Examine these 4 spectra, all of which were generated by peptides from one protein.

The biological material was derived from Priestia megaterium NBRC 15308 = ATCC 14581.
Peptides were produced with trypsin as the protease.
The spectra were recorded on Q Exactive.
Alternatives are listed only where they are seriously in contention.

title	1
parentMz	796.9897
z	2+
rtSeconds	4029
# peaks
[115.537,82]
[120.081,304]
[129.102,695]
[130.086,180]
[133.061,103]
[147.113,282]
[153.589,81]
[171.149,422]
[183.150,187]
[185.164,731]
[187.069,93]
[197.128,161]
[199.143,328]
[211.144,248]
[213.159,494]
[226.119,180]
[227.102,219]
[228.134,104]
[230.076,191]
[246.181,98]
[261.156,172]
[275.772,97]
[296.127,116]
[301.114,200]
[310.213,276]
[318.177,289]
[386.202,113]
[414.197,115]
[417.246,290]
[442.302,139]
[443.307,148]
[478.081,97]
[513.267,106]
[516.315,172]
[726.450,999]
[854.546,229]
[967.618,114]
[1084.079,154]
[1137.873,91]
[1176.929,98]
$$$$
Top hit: LVADNILKPIVVGNK
Assignment confidence: almost certain
Competing matches: none close
Annotated peaks: {"129.102": "y(1)-H2O", "130.086": "y(1)-NH3", "147.113": "y(1)", "171.149": "VV-CO internal", "183.150": "PI-CO internal", "185.164": "a(2)", "187.069": "AD internal", "199.143": "VV internal", "211.144": "PI internal", "213.159": "b(2)", "228.134": "NI internal", "230.076": "DN internal", "261.156": "y(2)", "301.114": "ADN internal", "310.213": "PIV internal", "318.177": "y(3)", "414.197": "ADNI internal", "417.246": "y(4)", "513.267": "b(5)", "516.315": "y(5)", "726.450": "y(7)", "854.546": "y(8)"}

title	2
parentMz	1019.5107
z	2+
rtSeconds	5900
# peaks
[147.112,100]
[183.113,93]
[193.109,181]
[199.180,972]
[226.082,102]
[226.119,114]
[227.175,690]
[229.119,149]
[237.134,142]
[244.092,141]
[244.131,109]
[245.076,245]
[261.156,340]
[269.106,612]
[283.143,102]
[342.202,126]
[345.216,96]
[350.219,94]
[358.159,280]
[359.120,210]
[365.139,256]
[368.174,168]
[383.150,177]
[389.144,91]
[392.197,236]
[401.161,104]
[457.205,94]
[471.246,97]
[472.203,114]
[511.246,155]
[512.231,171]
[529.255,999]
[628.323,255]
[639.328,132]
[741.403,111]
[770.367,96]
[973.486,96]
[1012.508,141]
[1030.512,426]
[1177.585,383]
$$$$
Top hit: ILLDENYFGTMLVHMNK
Assignment confidence: almost certain
Competing matches: none close
Annotated peaks: {"147.112": "y(1)", "199.180": "a(2)", "226.082": "EN-H2O internal", "227.175": "b(2)", "229.119": "LD internal", "237.134": "VH internal", "244.092": "EN internal", "244.131": "y(2)-NH3", "245.076": "DE internal", "261.156": "y(2)", "269.106": "HM internal", "342.202": "LLD internal", "350.219": "LVH internal", "358.159": "LDE internal", "359.120": "DEN internal", "368.174": "VHM internal", "383.150": "HMN internal", "392.197": "y(3)", "471.246": "LLDE internal", "472.203": "LDEN internal", "511.246": "y(4)-H2O", "512.231": "y(4)-NH3", "529.255": "y(4)", "628.323": "y(5)", "741.403": "y(6)", "973.486": "y(8)", "1012.508": "y(9)-H2O", "1030.512": "y(9)", "1177.585": "y(10)"}

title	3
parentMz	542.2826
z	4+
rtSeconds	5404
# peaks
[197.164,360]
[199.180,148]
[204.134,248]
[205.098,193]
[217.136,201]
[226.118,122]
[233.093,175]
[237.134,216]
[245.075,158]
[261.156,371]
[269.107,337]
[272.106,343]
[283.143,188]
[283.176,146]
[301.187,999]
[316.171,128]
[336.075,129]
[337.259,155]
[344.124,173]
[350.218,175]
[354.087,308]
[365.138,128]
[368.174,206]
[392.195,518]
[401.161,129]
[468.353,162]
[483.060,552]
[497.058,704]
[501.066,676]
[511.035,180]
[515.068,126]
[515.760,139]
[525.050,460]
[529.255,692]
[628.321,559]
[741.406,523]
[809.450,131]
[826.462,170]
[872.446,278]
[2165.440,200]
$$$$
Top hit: KILLDENYFGTMLVHMNK
Assignment confidence: almost certain
Competing matches: none close
Annotated peaks: {"261.156": "y(2)", "337.259": "b(3)-H2O", "350.218": "LVH internal", "368.174": "VHM internal", "392.195": "y(3)", "468.353": "b(4)", "515.760": "y(9)++", "529.255": "y(4)", "628.321": "y(5)", "741.406": "y(6)", "826.462": "b(7)", "872.446": "y(7)"}

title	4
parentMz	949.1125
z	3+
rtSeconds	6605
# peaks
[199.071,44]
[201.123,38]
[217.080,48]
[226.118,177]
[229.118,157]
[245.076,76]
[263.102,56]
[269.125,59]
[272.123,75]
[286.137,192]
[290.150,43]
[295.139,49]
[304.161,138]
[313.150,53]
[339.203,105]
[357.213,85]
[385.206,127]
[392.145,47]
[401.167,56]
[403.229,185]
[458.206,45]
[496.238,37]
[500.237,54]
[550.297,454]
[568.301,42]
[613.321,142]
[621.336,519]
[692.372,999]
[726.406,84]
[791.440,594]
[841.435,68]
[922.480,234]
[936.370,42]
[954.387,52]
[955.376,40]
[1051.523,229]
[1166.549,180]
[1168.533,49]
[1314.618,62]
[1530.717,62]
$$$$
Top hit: LDGVEVLDPQSYSEFDEMVAAFVER
Assignment confidence: almost certain
Competing matches: none close
Annotated peaks: {"199.071": "SE-H2O internal", "201.123": "a(2)", "217.080": "SE internal", "226.118": "PQ internal", "229.118": "b(2)", "245.076": "DE internal", "263.102": "FD internal", "272.123": "DGV internal", "286.137": "b(3)", "290.150": "AAF internal", "295.139": "PQS-H2O internal", "304.161": "y(2)", "313.150": "PQS internal", "357.213": "a(4)", "385.206": "b(4)", "392.145": "EFD internal", "401.167": "DGVE internal", "403.229": "y(3)", "496.238": "b(5)-H2O", "550.297": "y(4)", "613.321": "b(6)", "621.336": "y(5)", "692.372": "y(6)", "726.406": "b(7)", "791.440": "y(7)", "841.435": "b(8)", "922.480": "y(8)", "1051.523": "y(9)", "1166.549": "y(10)"}

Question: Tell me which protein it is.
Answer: Phosphate acetyltransferase (pta, A0A0B6AW92).

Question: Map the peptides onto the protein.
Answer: LVADNILKPIVVGNK (36-50), LDGVEVLDPQSYSEFDEMVAAFVER (64-88), KILLDENYFGTMLVHMNK (100-117), ILLDENYFGTMLVHMNK (101-117).

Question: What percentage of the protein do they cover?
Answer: 58 of the 323 residues, or 18%.